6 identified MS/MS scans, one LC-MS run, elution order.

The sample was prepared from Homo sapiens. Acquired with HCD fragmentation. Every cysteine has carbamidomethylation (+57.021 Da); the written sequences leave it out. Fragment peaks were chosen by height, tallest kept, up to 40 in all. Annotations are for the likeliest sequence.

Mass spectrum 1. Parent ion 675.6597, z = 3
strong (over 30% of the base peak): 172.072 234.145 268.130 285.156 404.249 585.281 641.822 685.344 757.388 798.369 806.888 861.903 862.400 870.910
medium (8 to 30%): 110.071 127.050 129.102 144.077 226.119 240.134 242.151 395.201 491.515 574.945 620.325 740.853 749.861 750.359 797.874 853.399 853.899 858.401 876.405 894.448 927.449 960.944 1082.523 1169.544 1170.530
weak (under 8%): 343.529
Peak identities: y2 +SK 234.145 | y4 +GL 404.249 | y6 +TD 620.325 | y7 +H 757.388 | y8 +H 894.448 | y10 +ST 1082.523 | y11 +S 1169.544 | y11^2+ 585.281 | y12^2+ +L 641.822 | y13^2+ +S 685.344 | y14^2+ +E 749.861 | y15^2+ +N 806.888 | y16^2+ +Q 870.910 | y17^2+ +L 927.449 | b2 +NG 172.072 | b3 +L 285.156 | y1-18 129.102 | y14-18^2+ 740.853 | y15-18^2+ 797.874 | y15-17^2+ 798.369 | y16-18^2+ 861.903 | y16-17^2+ 862.400 | b3-17 268.130 | b4-18 395.201 | a2 144.077 | int LQ 242.151 | immonium H 110.071
Sequence: NGLQNESLSSTHHTDGLSK
P(correct): 99%
Monoisotopic mass: 2023.9559 Da
Precursor error: +0.7 ppm
From protein: Sentrin-specific protease 6 (SENP6, Q9GZR1)
Residues: 892-910
Organism: Homo sapiens
Residues whose order the peaks leave open: N1-G2, S10-T11, T14-D15, G16-L17, S18-K19

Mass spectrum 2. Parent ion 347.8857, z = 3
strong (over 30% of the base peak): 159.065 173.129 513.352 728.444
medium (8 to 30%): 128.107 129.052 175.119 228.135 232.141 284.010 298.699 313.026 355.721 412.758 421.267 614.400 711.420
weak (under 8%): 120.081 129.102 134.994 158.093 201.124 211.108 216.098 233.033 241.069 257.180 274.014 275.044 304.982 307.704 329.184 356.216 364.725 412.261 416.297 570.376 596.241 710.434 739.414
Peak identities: y1 +R 175.119 | y3 +LK 416.297 | y4 +P 513.352 | y4^2+ 257.180 | y5 +T 614.400 | y5^2+ 307.704 | y6 +N 728.444 | y6^2+ 364.725 | y7^2+ +I 421.267 | b2 +SI 201.124 | y1-17 158.093 | y5-18^2+ 298.699 | y6-18 710.434 | y6-17 711.420 | y6-18^2+ 355.721 | y7-18^2+ 412.261 | y7-17^2+ 412.758 | a2 173.129 | int NT 216.098 | int IN 228.135 | int INT 329.184
Sequence: SIINTPLKR
P(correct): 99%
Monoisotopic mass: 1040.6342 Da
Precursor error: +1.0 ppm
From protein: Sentrin-specific protease 6 (SENP6, Q9GZR1)
Residues: 412-420
Organism: Homo sapiens
Residues whose order the peaks leave open: S1-I2, L7-K8

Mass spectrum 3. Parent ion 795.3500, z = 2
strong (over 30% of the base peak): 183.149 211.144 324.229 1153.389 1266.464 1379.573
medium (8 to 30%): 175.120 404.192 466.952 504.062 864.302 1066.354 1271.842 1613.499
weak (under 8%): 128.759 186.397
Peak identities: y1 +R 175.120 | y3 +ND 404.192 | y7 864.302 | y9 +SD 1066.354 | y10 +S 1153.389 | y11 +L 1266.464 | y12 +I 1379.573 | b2 +PI 211.144 | b3 +I 324.229 | a2 183.149
Sequence: PIILSSDDDDDNDR
P(correct): 99%
Monoisotopic mass: 1588.6853 Da
Precursor error: +0.1 ppm
From protein: Sentrin-specific protease 6 (SENP6, Q9GZR1)
Residues: 331-344
Organism: Homo sapiens
Residues whose order the peaks leave open: P1-I2, S6-D7, N12-D13

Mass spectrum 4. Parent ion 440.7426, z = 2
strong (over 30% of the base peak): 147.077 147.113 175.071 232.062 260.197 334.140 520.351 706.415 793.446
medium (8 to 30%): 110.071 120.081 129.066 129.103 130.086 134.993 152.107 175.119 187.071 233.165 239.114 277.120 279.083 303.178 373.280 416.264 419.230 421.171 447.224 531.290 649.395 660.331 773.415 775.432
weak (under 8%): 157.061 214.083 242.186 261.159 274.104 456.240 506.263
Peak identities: y1 +K 147.113 | y2 +L 260.197 | y3 +I 373.280 | y4 +F 520.351 | y5 +E 649.395 | y6 +G 706.415 | y7 +S 793.446 | b2 +SS 175.071 | y1-18 129.103 | y1-17 130.086 | y2-18 242.186 | y7-18 775.432 | b2-18 157.061 | b3-18 214.083 | a2 147.077 | int GE 187.071 | int FI-28 233.165 | int FI 261.159 | int SGE 274.104 | int EF 277.120 | int GEF 334.140 | int SGEF 421.171 | int GEFI 447.224 | immonium F 120.081
Sequence: SSGEFILK
P(correct): 99%
Monoisotopic mass: 879.4702 Da
Precursor error: +0.5 ppm
From protein: Sentrin-specific protease 6 (SENP6, Q9GZR1)
Residues: 80-87
Organism: Homo sapiens
Residues whose order the peaks leave open: none

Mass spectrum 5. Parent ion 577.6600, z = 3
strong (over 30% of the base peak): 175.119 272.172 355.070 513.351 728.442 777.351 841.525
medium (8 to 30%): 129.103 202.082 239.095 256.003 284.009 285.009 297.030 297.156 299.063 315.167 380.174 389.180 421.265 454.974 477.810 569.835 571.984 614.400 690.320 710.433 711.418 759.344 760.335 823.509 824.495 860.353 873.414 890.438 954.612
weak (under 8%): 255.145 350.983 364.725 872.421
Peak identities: y1 +R 175.119 | y4 +PLK 513.351 | y5 +T 614.400 | y6 +N 728.442 | y6^2+ 364.725 | y7 +I 841.525 | y7^2+ 421.265 | y8 +I 954.612 | y8^2+ 477.810 | b6 690.320 | b7 +S 777.351 | b7^2+ 389.180 | b8 +I 890.438 | y6-18 710.433 | y6-17 711.418 | y7-18 823.509 | y7-17 824.495 | y10-17^2+ 569.835 | b7-18 759.344 | b7-18^2+ 380.174 | b8-18 872.421 | b8-17 873.414 | p-17^3+ 571.984 | int NS 202.082 | int NSI-18 297.156 | int NSI 315.167
Sequence: KDQFGNSIINTPLKR
P(correct): 99%
Monoisotopic mass: 1729.9475 Da
Precursor error: +6.1 ppm
From protein: Sentrin-specific protease 6 (SENP6, Q9GZR1)
Residues: 406-420
Organism: Homo sapiens
Residues whose order the peaks leave open: K1-N6, P12-K14

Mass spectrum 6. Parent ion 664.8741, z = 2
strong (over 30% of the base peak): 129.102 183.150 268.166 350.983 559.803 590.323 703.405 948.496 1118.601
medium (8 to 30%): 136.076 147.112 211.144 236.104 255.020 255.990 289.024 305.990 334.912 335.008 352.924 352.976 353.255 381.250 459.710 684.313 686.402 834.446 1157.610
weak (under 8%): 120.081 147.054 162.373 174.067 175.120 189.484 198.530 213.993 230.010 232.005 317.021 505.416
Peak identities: y1 +K 147.112 | y5 590.323 | y6 +L 703.405 | y7 +M 834.446 | y8 +N 948.496 | y10 +GL 1118.601 | y10^2+ 559.803 | b2 +PI 211.144 | b3 +G 268.166 | b4 +L 381.250 | y1-18 129.102 | a2 183.150 | a4 353.255
Sequence: PIGLNMLSNNKK
P(correct): 99%
Monoisotopic mass: 1327.7282 Da
Precursor error: +4.1 ppm
From protein: Sentrin-specific protease 6 (SENP6, Q9GZR1)
Residues: 105-116
Organism: Homo sapiens
Residues whose order the peaks leave open: P1-I2, S8-K11